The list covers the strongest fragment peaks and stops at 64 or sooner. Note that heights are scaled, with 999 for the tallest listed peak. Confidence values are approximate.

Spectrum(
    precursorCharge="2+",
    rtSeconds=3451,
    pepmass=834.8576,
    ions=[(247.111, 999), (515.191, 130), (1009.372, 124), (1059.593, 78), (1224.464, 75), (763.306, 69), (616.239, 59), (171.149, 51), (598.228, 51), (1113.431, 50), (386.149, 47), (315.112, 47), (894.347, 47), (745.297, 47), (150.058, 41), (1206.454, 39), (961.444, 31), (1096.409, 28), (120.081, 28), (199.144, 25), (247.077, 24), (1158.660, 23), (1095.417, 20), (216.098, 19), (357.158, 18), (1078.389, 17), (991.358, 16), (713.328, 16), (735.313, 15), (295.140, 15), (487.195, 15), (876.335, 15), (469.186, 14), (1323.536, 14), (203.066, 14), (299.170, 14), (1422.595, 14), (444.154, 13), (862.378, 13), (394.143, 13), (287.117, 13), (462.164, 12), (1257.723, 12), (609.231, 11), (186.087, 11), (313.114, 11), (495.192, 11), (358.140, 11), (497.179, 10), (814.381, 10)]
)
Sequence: VVPGC[Carbamidomethyl]AETFMDSQPM
Estimated confidence: 85%
Elemental formula: C70H109N17O24S3
Monoisotopic mass: 1667.6994 Da
Error: +0.8 ppm
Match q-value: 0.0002
Observed mass: 1667.701 Da
Specificity: one end was not made by the enzyme
Order not shown by the fragments: P3-E7, M10-Q13
Peaks accounted for: 150.058 [y1]; 247.111 [y2]; 199.144 [b2]; 713.328 [b7]; 814.381 [b8]; 961.444 [b9]; 1422.595 [b13]; 357.158 [y3-H2O]; 358.140 [y3-NH3]; 171.149 [a2]; 203.066 [DS internal]; 216.098 [SQ internal]; 315.112 [PGC[Carbamidomethyl] internal]; 386.149 [PGC[Carbamidomethyl]A internal]; 394.143 [FMD internal]; 462.164 [C[Carbamidomethyl]AET internal]; 495.192 [TFMD internal]; 515.191 [PGC[Carbamidomethyl]AE internal]; 616.239 [PGC[Carbamidomethyl]AET internal]; 120.081 [F immonium]

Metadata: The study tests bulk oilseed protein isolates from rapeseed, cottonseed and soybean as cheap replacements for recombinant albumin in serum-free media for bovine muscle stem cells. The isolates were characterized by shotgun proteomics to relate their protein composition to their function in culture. Recorded for this sample: organism: Brassica napus; material: rapeseed protein isolate; extract: alkaline extraction, acid precipitation, soluble at pH 7.2, ultrafiltration 3 kDa. Enzymatic digestion was performed using trypsin. The fragmentation method was HCD, and the measurements were made on Orbitrap Exploris 480.